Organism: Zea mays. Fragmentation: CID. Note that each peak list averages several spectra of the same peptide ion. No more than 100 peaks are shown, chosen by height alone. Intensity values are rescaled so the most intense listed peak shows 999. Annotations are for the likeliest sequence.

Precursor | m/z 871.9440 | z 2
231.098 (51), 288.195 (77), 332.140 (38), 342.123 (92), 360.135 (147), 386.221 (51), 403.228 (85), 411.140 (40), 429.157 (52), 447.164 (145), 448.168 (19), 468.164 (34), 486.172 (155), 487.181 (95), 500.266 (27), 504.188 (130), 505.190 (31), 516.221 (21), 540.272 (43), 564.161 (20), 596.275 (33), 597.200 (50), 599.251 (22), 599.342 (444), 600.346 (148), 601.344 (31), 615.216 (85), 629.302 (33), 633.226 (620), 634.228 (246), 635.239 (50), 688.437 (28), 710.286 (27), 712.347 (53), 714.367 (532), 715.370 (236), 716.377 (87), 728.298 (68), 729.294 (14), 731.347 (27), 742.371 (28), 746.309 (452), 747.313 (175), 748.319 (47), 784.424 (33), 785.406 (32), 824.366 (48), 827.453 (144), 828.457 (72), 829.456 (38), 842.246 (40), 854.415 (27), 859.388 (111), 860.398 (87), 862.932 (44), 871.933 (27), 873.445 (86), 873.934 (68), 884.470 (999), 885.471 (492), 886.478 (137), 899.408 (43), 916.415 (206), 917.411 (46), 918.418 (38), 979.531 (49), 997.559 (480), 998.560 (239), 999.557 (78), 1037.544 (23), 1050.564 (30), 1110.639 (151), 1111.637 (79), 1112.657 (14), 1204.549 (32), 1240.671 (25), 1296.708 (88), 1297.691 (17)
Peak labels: 231.098 (b2); 288.195 (y2); 332.140 (a3); 342.123 (b3-18); 360.135 (b3); 403.228 (y3); 429.157 (b4-18); 447.164 (b4); 448.168 (b4 M+1); 486.172 (b5-18); 487.181 (b5-18 M+1); 504.188 (b5); 505.190 (b5 M+1); 599.342 (y5); 600.346 (y5 M+1); 601.344 (y5 M+2); 615.216 (b6-18); 633.226 (b6); 634.228 (b6 M+1); 635.239 (b6 M+2); 714.367 (y6); 715.370 (y6 M+1); 716.377 (y6 M+2); 728.298 (b7-18); 729.294 (b7-18 M+1); 746.309 (b7); 747.313 (b7 M+1); 748.319 (b7 M+2); 827.453 (y7); 828.457 (y7 M+1); 829.456 (y7 M+2); 859.388 (b8); 860.398 (b8 M+1); 862.932 (p-18(2+)); 871.933 (p(2+)); 884.470 (y8); 885.471 (y8 M+1); 886.478 (y8 M+2); 916.415 (b9); 917.411 (b9 M+1); 918.418 (b9 M+2); 979.531 (y9-18); 997.559 (y9); 998.560 (y9 M+1); 999.557 (y9 M+2); 1110.639 (y10); 1111.637 (y10 M+1); 1112.657 (y10 M+2); 1296.708 (y12); 1297.691 (y12 M+1)
Rank 1: (ac)-STESGELLGIDPVDLR (confidence 0.99)
Molecular formula: C74H123N19O29
Explained intensity: 89%
Cleavages seen: 12 of 15